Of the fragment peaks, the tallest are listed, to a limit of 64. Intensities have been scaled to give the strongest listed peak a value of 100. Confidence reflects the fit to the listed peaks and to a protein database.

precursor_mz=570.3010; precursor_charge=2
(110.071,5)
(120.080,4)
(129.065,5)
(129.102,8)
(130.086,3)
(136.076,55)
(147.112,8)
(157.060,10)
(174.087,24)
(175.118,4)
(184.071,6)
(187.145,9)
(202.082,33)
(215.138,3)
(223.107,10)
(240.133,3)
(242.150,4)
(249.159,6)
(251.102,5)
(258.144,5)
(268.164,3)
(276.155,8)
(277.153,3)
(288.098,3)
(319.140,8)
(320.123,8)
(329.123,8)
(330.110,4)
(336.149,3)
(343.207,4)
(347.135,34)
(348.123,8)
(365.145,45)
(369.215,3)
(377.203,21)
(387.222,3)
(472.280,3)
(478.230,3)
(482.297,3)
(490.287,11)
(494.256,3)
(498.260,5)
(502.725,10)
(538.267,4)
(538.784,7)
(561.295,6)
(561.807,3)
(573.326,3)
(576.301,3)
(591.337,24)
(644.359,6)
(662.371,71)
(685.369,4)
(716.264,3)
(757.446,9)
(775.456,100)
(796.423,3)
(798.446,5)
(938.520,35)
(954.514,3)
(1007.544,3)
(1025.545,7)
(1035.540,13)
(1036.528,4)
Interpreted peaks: y1 +K 147.112; y2 +E 276.155; y3 +T 377.203; y4 +L 490.287; y5 +T 591.337; y6 +A 662.371; y7 +L 775.456; y8 +Y 938.520; y9 +S 1025.545; b2 +NS 202.082; b3 +Y 365.145; b4 +L 478.230; y1-H2O 129.102; y1-NH3 130.086; y2-H2O 258.144; y4-H2O 472.280; y5-H2O 573.326; y6-H2O 644.359; y7-H2O 757.446; y9-H2O 1007.544; b2-H2O 184.071; b3-H2O 347.135; b3-NH3 348.123; a2 174.087; prec-H2O(2+) 561.295; internal TL-CO 187.145; internal TL 215.138; internal SY-CO 223.107; internal YL-CO 249.159; internal SY 251.102; internal YL 277.153; internal ATLT 387.222; imm. Y 136.076
Best hit: NSYLATLTEK, 99%
Elemental formula: C50H82N12O18
Precursor mass error: +0.4 ppm

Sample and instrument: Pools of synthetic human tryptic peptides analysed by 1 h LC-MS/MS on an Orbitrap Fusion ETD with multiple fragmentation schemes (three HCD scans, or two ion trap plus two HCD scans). Conditions of this sample: run type: standard. Fragmented using HCD. No biological sample was used; the peptides were synthesised.